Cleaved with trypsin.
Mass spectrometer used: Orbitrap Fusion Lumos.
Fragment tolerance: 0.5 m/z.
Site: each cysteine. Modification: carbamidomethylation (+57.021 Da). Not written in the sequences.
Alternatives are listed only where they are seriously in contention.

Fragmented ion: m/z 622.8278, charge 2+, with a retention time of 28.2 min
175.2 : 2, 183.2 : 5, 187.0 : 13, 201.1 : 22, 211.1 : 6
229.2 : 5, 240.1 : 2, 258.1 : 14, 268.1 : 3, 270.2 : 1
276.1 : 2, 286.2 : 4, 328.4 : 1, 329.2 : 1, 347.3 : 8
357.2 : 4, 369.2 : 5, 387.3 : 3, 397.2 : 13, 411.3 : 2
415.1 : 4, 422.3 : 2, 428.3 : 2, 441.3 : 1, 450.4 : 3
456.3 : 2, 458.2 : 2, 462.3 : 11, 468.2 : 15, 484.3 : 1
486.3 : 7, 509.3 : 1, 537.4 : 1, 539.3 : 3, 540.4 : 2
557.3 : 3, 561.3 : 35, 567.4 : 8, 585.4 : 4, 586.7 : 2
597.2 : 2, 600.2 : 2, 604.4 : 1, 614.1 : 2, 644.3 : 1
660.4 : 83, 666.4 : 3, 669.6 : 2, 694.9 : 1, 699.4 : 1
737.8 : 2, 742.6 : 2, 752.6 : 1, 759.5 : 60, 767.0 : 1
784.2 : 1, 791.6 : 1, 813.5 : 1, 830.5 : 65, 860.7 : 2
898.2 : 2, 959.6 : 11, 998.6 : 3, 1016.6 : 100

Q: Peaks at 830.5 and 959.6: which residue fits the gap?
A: The gap is 129.1, which matches glutamate (E), residue mass 129.0.

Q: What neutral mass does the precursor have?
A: (m/z − 1.00728) × 2 = 1243.641 Da.

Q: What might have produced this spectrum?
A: EVGEAVVVDATR
Assignment confidence: 99%

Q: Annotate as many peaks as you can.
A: 201.1 [a2+], 211.1 [b2-H2O+], 229.2 [b2+], 258.1 [a3+ or y2-H2O+], 268.1 [b3-H2O+], 286.2 [b3+], 347.3 [y3+], 387.3 [a4+], 397.2 [b4-H2O+], 415.1 [b4+], 462.3 [y4+], 468.2 [b5-H2O+], 486.3 [b5+], 557.3 [a6+], 561.3 [y5+], 567.4 [b6-H2O+], 585.4 [b6+], 660.4 [y6+], 666.4 [b7-H2O+], 759.5 [y7+], 830.5 [y8+], 959.6 [y9+], 998.6 [y10-H2O+], 1016.6 [y10+]

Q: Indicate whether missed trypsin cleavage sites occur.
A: It has none.